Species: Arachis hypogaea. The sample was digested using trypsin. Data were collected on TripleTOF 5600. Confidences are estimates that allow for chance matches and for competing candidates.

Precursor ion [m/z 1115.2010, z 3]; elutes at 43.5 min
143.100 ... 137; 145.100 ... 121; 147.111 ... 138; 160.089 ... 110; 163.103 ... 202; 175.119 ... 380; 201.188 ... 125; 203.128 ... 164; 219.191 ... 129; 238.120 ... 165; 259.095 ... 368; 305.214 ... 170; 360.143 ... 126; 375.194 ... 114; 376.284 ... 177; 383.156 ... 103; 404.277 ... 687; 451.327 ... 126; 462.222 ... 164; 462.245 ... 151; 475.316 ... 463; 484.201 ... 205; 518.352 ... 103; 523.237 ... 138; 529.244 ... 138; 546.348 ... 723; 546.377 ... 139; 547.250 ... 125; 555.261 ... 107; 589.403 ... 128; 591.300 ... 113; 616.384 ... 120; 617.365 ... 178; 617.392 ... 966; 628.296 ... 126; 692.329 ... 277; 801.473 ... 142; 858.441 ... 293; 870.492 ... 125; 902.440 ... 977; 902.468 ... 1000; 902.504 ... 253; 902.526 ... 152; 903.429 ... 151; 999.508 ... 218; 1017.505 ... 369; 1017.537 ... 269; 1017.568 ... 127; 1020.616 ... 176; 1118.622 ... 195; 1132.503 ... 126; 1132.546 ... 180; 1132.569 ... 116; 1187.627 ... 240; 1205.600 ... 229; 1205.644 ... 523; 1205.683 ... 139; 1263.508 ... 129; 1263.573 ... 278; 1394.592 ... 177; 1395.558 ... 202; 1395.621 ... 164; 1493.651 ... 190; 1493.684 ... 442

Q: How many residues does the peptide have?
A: Number of residues: 30.

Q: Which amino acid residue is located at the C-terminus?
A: R = arginine.

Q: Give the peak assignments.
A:
y1 +R 175.119
y4 +TAD 462.222
y6 +TE 692.329
y8 +PL 902.468
y9 +D 1017.505
y10 +D 1132.503
y11 +M 1263.573
y12 +M 1394.592
y13 +V 1493.651
b1 +[iTRAQ8plex]-V 404.277
b2 +A 475.316
b3 +A 546.348
b4 +A 617.392
b6 +PS 801.473
b8 +SE 1017.537
b9 +T 1118.622
b10 +S 1205.644
b7-H2O 870.492
b8-H2O 999.508
b10-H2O 1187.627
a1 376.284
a3 518.352
a4 589.403
PTGFGS internal 547.250
cleaved tag 305.214

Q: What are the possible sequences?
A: [iTRAQ8plex]-VAAAPSSETSPTGFGSVVMMDDPLTETADR
Posterior probability: 99%
Could also be: none

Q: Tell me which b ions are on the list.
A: b1, b2, b3, b4, b6, b8, b9 and b10.

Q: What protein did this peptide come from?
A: Dirigent protein (Ahy_A04g020404, A0A445DHM9), residues 77 to 106; number of other genes with the same peptide: 1.

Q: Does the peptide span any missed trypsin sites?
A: No missed sites.